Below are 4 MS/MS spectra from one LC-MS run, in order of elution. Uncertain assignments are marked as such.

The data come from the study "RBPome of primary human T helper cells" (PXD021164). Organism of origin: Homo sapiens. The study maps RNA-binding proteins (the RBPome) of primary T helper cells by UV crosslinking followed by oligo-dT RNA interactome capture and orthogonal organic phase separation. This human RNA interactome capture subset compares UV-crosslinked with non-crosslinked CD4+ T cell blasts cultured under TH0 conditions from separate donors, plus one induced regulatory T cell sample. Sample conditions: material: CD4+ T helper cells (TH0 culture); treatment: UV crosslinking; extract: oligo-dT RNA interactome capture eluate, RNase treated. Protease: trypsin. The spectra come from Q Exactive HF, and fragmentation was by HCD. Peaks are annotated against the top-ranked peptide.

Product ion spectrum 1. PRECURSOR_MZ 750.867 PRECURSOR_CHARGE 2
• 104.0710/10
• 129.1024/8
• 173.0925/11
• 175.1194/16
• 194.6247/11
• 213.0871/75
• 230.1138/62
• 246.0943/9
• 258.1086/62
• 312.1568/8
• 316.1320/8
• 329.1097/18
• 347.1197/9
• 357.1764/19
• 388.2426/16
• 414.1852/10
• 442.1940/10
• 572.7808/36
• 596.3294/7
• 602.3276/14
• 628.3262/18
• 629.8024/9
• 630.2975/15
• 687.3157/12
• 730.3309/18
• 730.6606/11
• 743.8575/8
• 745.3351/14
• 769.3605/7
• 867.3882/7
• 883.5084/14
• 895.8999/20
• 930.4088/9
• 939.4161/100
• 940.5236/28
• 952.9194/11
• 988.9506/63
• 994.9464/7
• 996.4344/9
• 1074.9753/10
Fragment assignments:
y1 +R 175.1194
y6 602.3276
y9 +PAL 883.5084
y10 +G 940.5236
y13++ +PAM[Oxidation] 628.3262
b2 +[Carbamidomethyl]-MG 246.0943
b4 +PA 414.1852
y13-CH4SO++ 596.3294
Ranked matches: {"[Carbamidomethyl]-MGPAM[Oxidation]GPALGAGIER": "40%"}

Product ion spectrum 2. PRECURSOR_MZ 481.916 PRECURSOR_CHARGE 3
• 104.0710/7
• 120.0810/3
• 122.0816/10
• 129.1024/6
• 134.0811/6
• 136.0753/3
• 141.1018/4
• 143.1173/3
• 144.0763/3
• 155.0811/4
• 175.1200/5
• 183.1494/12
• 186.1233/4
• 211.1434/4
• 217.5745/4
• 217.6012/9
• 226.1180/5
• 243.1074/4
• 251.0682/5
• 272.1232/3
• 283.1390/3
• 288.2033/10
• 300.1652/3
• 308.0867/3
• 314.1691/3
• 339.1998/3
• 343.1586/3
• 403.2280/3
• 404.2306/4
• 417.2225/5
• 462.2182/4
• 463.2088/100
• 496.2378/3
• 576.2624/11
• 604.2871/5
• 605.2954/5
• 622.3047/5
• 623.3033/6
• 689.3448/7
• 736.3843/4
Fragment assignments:
y3 +KEE[Carbamidomethyl] 462.2182
y4 +N 576.2624
y5 +L 689.3448
b3 +EAA 272.1232
b5-H2O 496.2378
Ranked matches: {"EAALEAAVLNKEE[Carbamidomethyl]": "20%", "EAALEAAVLNKE[Carbamidomethyl]E": "15%"}
The doubt is over which residue is modified.

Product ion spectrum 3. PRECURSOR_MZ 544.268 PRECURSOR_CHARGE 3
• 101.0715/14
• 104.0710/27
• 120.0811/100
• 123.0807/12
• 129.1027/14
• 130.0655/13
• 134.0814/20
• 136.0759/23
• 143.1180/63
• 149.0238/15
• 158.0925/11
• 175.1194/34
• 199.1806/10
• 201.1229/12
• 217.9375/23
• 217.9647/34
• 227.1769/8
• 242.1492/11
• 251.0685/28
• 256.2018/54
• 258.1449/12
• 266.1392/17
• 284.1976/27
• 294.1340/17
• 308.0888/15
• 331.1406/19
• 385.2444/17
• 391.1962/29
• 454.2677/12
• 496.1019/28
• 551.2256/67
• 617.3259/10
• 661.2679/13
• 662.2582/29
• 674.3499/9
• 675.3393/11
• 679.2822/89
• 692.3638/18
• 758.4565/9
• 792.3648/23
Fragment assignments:
y1 +R 175.1194
y3 +SE 391.1962
y4 +C[Carbamidomethyl] 551.2256
y5 +Q 679.2822
y6 +I 792.3648
b2 +[Carbamidomethyl]-LL 284.1976
b3 +T 385.2444
b6 +SYG 692.3638
y1-NH3 158.0925
y5-H2O 661.2679
y5-NH3 662.2582
y5-H2O++ 331.1406
b4-H2O 454.2677
b5-H2O 617.3259
b6-H2O 674.3499
a1 143.1180
a2 256.2018
internal IQ 242.1492
imm. Q 101.0715
imm. F 120.0811
imm. Y 136.0759
Ranked matches: {"[Carbamidomethyl]-LLTSYGFIQC[Carbamidomethyl]SER": "70%"}

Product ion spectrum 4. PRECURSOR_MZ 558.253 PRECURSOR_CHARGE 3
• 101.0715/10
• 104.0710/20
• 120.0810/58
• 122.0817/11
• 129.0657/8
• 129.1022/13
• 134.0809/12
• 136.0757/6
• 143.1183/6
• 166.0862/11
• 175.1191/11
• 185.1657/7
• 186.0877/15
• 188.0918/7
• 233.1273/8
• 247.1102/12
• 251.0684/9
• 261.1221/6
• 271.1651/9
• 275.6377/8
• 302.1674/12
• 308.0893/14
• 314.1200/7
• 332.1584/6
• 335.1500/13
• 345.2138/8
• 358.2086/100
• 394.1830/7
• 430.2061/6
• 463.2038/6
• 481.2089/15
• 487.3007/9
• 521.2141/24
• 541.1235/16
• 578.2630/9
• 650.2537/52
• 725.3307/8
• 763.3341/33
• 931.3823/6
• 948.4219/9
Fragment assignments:
y1 +R 175.1191
y2 +C[Carbamidomethyl] 335.1500
y3 +E[Carbamidomethyl] 521.2141
y4 +E 650.2537
y5 +I 763.3341
y7 +GQ 948.4219
b2 +VM[Oxidation] 247.1102
b3 +F 394.1830
b4 +S 481.2089
b5 +P 578.2630
b6 +F 725.3307
y7-NH3 931.3823
b4-H2O 463.2038
internal GQ 186.0877
internal FSP 332.1584
internal PFGQ 430.2061
imm. Q 101.0715
imm. F 120.0810
Ranked matches: {"VM[Oxidation]FSPFGQIEE[Carbamidomethyl]C[Carbamidomethyl]R": "75%"}